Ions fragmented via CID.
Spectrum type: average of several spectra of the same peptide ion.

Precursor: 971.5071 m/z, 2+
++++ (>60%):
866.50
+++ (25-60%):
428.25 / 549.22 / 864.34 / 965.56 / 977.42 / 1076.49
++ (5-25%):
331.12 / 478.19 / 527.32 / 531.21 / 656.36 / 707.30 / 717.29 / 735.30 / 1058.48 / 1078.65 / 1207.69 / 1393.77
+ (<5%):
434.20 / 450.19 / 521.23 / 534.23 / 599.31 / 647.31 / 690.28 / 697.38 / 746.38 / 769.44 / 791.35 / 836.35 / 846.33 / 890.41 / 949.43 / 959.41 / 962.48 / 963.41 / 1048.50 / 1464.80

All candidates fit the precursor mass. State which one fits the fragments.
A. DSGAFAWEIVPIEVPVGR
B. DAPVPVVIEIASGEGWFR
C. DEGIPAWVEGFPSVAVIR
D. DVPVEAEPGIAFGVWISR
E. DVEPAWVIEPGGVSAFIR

A; DSGAFAWEIVPIEVPVGR. Matched b and y ion counts: 18 for A, 0 for B, 0 for C, 0 for D and 0 for E.

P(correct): 99%
Matched peaks: 428.25 y4, 527.32 y5 +V, 656.36 y6 +E, 769.44 y7 +I, 866.50 y8 +P, 965.56 y9 +V, 1078.65 y10 +I, 1207.69 y11 +E, 1393.77 y12 +W, 697.38 y12++, 1464.80 y13 +A, 331.12 b4, 478.19 b5 +F, 549.22 b6 +A, 735.30 b7 +W, 864.34 b8 +E, 977.42 b9 +I, 1076.49 b10 +V, 531.21 b6-H2O, 717.29 b7-H2O, 846.33 b8-H2O, 959.41 b9-H2O, 1058.48 b10-H2O, 450.19 a5, 521.23 a6, 707.30 a7, 836.35 a8, 949.43 a9, 1048.50 a10, 962.48 prec-H2O++, 534.23 internal FAWE